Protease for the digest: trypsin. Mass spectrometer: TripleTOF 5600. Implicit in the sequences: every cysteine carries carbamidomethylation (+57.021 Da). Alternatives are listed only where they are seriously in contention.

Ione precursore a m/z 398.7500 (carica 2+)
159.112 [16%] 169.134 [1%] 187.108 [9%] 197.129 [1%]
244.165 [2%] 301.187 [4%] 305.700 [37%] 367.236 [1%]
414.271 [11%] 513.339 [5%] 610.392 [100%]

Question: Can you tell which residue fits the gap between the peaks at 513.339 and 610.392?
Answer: For a gap of 97.053, the match is proline (P), with residue mass 97.053.

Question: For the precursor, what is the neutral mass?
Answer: Result 795.485 Da; calc: (m/z − 1.00728) × 2.

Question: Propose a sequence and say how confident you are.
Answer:
  SVPVLGPK - 0.99

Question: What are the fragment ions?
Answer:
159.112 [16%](a2) 169.134 [1%](internal VP-CO) 187.108 [9%](b2) 197.129 [1%](internal VP)
244.165 [2%](y2) 301.187 [4%](y3) 305.700 [37%](y6(2+)) 367.236 [1%](internal PVLG)
414.271 [11%](y4) 513.339 [5%](y5) 610.392 [100%](y6)